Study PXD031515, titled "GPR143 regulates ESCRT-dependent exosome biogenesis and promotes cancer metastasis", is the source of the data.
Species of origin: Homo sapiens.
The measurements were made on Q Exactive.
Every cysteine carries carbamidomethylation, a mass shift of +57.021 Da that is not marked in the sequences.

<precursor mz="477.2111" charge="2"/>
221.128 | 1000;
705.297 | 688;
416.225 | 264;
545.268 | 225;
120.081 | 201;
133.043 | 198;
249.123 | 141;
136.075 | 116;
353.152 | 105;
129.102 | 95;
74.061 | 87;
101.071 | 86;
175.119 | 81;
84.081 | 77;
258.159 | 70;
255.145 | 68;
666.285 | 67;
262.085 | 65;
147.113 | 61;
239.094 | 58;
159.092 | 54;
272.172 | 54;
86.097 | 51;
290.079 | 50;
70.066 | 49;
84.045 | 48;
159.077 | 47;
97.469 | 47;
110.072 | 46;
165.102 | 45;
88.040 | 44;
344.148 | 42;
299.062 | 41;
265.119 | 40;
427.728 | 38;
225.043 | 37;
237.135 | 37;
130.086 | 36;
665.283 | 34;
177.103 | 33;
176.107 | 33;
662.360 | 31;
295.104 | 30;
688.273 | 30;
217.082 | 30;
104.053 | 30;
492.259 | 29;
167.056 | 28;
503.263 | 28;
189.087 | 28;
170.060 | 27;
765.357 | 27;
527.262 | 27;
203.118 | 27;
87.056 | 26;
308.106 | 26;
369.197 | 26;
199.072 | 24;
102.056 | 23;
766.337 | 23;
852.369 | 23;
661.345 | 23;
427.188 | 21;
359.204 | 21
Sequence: TFCEGSPR
Confidence: confident, 99%
Close rivals: none
Molecular formula: C39H60N12O14S; Precursor error: +0.4 ppm; Explained intensity: 67%; Bond coverage: 7 of 7; From protein: 2-5A-dependent ribonuclease (RNASEL, Q05823); Protein positions: 393-400; Protein's organism: Homo sapiens; Residues the ladder does not order: none
Peak annotations: a2 at 221.128, y6 at 705.297, y4 at 416.225, y5 at 545.268, imm(F) at 120.081, imm(C(cam)) at 133.043, b2 at 249.123, y6++ at 353.152, a1 at 74.061, y1 at 175.119, y2-NH3 at 255.145, internal CE-CO at 262.085, y2 at 272.172, internal CE at 290.079, imm(P) at 70.066, imm(E-H2O) at 84.045, y6-H2O++ at 344.148, y6-NH3 at 688.273, y5-H2O at 527.262, internal FC at 308.106, imm(E) at 102.056, y7 at 852.369, y3 at 359.204